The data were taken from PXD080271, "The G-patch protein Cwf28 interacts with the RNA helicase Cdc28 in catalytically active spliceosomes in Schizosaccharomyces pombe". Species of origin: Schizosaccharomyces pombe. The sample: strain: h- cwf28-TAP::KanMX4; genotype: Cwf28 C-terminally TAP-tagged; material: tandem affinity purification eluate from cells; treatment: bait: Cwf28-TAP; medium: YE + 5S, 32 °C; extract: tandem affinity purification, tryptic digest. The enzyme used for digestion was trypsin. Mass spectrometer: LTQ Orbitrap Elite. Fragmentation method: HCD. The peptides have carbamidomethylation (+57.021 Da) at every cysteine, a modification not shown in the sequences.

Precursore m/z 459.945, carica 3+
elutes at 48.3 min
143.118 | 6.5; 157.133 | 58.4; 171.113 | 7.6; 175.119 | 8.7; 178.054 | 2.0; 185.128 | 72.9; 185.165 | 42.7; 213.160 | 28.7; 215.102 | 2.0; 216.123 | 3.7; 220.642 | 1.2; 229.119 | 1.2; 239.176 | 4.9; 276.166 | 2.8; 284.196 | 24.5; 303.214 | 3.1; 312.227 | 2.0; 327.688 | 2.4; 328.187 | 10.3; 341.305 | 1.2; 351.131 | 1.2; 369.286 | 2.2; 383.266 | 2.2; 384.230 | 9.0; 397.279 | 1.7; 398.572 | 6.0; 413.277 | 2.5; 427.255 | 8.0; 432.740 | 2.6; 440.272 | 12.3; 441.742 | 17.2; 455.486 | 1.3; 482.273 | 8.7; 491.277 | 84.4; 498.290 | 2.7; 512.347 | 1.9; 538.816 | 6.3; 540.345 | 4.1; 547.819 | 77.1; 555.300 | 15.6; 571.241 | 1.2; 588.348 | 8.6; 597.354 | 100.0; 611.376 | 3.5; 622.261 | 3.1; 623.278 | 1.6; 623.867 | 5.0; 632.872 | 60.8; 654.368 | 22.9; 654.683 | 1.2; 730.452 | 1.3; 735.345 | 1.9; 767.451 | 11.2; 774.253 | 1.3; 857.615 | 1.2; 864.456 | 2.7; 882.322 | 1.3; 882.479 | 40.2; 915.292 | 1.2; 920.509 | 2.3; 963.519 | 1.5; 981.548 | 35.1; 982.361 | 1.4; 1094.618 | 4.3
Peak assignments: 143.118 (AV-CO internal), 157.133 (a(2)), 171.113 (AV internal), 175.119 (y(1)), 185.128 (b(2)), 185.165 (VI-CO internal), 213.160 (VI internal), 215.102 (VD internal), 220.642 (y(3)++), 229.119 (DI internal), 284.196 (b(3)), 303.214 (y(2)), 312.227 (VIV internal), 327.688 (y(5)++), 328.187 (IVD internal), 369.286 (a(4)), 383.266 (AVIV internal), 384.230 (y(6)++), 397.279 (b(4)), 398.572 (y(10)+++), 427.255 (VIVD internal), 432.740 (y(7)-H2O++), 440.272 (y(3)), 441.742 (y(7)++), 482.273 (y(8)-H2O++), 491.277 (y(8)++), 538.816 (y(9)-H2O++), 547.819 (y(9)++), 555.300 (y(4)), 588.348 (y(10)-H2O++), 597.354 (y(10)++), 611.376 (b(6)), 623.867 (y(11)-H2O++), 632.872 (y(11)++), 654.368 (y(5)), 767.451 (y(6)), 882.479 (y(7)), 981.548 (y(8))
Candidate: LAVIVDIVDHKR, 99%
PTMs: none
Calculated monoisotopic mass: 1376.8140 Da
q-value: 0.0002
Taxon: Schizosaccharomyces pombe
Observed mass: 1376.813 Da